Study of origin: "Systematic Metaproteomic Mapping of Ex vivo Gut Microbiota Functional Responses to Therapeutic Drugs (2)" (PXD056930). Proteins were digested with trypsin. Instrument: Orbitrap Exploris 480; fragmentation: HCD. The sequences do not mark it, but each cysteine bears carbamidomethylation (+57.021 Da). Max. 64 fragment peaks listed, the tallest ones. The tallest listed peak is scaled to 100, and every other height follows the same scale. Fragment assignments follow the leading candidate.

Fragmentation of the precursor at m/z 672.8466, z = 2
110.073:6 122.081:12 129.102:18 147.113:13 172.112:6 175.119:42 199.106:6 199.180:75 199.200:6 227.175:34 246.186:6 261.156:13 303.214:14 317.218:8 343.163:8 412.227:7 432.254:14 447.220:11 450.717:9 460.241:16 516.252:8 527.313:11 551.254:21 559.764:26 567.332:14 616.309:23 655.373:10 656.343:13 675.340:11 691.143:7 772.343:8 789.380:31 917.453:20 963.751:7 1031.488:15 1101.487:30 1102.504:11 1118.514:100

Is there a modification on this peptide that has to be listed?
No, none to report.

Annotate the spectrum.
y1 +R 175.119
y2 +K 303.214
y3 +E 432.254
y5 +NE 675.340
y6 +N 789.380
y7 +Q 917.453
y8 +N 1031.488
y8(2+) 516.252
y9 +S 1118.514
y9(2+) 559.764
y10(2+) +L 616.309
b2 +IL 227.175
y6-NH3 772.343
y7-NH3(2+) 450.717
y9-NH3 1101.487
y9-NH3(2+) 551.254
a2 199.180

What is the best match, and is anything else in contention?
ILSNQNNEEKR, 0.99

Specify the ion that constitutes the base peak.
Peak at m/z 1118.514, assigned y9: the last 9 residues (SNQNNEEKR), charge 1+.

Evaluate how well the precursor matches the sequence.
Calc. m/z 672.8469, error -0.5 ppm.

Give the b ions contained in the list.
b2.